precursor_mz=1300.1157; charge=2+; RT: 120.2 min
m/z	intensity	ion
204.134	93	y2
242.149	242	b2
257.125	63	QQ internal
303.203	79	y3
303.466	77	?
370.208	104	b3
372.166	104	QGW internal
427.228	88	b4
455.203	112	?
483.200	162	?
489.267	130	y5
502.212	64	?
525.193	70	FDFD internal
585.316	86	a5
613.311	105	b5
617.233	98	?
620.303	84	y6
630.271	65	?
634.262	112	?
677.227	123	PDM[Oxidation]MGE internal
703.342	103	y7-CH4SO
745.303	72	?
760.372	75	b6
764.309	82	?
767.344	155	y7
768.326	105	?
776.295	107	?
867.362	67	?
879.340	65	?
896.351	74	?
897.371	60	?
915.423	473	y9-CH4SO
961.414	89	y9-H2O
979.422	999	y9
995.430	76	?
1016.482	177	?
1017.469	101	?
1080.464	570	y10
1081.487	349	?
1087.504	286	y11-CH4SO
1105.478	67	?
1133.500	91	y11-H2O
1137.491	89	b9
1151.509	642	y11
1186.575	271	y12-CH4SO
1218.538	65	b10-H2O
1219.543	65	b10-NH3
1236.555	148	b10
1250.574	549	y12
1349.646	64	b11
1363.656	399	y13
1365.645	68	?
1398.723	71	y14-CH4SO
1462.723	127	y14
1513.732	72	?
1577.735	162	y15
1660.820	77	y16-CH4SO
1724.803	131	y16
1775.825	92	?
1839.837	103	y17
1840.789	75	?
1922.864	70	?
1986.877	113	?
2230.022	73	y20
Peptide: IQQGWFDFDVIVATPDM[Oxidation]MGEVGK
Chance of being right: 95%
Chemical formula: C117H175N27O36S2
Monoisotopic mass: 2598.2134 Da
Precursor mass error: +1.3 ppm
Share of listed intensity explained: 74%
Cleavages seen: 18 of 22
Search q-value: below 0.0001
Protein match: Large ribosomal subunit protein uL1 (rplA, A0ABM5M3P5)
Protein's organism: Bacillus atrophaeus

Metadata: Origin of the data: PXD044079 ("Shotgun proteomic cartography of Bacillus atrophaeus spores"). This one is from Bacillus atrophaeus ATCC 9372. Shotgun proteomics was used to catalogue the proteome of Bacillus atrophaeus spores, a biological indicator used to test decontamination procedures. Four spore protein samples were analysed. The sample: strain: ATCC 9372; material: spores; extract: SDS-PAGE single band, trypsin digest. Protease: trypsin. Instrument | Q Exactive HF.